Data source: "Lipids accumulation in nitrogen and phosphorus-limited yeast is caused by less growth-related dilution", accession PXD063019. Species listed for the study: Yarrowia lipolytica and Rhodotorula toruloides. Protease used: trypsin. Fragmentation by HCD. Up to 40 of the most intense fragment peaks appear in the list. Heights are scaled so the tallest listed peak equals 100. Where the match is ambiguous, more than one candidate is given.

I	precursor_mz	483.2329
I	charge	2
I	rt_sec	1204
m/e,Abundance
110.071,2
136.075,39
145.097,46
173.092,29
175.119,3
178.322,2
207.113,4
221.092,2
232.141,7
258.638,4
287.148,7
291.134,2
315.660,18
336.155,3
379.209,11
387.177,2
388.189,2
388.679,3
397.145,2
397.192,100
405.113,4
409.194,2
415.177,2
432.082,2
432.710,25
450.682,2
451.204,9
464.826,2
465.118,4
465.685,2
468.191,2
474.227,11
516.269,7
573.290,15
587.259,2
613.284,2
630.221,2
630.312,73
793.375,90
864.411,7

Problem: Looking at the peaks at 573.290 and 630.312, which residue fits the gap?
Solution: The residue matching the gap of 57.022 is glycine (G), residue mass 57.021.

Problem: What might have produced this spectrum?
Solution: TAYGGHFGR 99%

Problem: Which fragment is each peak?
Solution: 110.07 [imm(H)]; 136.08 [imm(Y)]; 145.10 [a2]; 173.09 [b2]; 175.12 [y1]; 221.09 [internal YG]; 232.14 [y2]; 258.64 [y4++]; 287.15 [y5++]; 315.66 [y6++]; 336.16 [b3]; 379.21 [y3]; 387.18 [b8-H2O++]; 388.68 [y7-NH3++]; 397.19 [y7++]; 432.71 [y8++]; 474.23 [prec-H2O++]; 516.27 [y4]; 573.29 [y5]; 587.26 [b6]; 613.28 [y6-NH3]; 630.31 [y6]; 793.38 [y7]; 864.41 [y8]

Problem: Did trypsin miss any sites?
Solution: None were missed.

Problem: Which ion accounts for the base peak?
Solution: It is y7++ at m/z 397.192: the last 7 residues (YGGHFGR), charge 2+.

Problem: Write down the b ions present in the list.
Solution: b2, b3 and b6.

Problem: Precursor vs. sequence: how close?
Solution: The expected m/z is 483.2330, making the error -0.3 ppm.